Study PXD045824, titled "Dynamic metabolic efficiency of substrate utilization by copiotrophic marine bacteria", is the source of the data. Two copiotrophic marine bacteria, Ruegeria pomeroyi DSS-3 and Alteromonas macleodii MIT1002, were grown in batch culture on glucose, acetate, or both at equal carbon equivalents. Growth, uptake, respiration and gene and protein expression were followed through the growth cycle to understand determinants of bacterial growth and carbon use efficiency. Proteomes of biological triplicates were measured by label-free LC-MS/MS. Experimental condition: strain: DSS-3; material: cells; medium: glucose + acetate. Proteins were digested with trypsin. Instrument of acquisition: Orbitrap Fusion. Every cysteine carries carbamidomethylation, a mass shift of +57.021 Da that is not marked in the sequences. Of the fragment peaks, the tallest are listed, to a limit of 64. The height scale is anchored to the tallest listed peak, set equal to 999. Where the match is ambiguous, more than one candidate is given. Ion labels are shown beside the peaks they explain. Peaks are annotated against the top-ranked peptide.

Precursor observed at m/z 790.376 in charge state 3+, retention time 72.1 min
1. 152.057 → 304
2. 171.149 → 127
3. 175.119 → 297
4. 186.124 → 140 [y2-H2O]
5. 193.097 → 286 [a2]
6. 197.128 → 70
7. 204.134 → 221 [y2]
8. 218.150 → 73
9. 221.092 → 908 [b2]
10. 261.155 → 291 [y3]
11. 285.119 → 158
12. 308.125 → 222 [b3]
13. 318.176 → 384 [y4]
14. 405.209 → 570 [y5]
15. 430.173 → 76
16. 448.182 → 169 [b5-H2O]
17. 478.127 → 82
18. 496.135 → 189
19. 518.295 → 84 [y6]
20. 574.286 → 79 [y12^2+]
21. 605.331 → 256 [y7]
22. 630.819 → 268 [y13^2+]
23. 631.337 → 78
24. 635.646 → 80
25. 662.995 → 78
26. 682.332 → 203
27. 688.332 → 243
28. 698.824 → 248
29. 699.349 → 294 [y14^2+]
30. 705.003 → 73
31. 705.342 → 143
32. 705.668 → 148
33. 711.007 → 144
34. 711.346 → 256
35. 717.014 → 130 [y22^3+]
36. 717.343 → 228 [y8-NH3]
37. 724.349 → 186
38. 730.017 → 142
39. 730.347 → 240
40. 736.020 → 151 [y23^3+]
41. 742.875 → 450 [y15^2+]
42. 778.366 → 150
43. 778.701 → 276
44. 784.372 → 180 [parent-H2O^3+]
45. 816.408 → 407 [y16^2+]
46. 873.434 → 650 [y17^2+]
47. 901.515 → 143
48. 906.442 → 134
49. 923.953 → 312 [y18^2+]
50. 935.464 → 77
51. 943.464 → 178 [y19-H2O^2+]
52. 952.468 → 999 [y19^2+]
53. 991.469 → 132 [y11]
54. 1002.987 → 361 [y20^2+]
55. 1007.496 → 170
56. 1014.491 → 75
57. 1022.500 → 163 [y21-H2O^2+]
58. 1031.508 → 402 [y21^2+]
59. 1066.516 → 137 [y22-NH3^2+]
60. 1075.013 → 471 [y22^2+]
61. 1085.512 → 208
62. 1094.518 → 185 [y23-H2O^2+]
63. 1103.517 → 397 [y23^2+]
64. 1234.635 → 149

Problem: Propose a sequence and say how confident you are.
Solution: YGSGTGTNFSHLRAEGESLSGGGK (0.99)